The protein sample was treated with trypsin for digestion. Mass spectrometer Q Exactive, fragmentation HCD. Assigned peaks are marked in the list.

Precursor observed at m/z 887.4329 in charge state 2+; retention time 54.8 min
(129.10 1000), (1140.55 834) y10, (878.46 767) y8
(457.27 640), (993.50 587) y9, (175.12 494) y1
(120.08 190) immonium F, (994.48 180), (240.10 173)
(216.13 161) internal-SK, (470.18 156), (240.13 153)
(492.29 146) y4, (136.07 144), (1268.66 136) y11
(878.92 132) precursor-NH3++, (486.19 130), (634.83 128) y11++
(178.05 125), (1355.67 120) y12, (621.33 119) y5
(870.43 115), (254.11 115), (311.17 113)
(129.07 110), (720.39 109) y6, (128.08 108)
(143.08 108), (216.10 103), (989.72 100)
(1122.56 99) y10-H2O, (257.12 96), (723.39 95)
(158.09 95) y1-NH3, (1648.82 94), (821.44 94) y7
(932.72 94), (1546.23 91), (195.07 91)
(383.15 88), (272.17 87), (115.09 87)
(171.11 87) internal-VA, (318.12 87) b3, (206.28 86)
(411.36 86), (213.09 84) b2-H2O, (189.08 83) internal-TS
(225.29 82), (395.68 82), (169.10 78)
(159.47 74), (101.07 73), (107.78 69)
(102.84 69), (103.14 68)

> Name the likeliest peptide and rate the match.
{"ETSTSKFDGTVEVAFR": 0.99}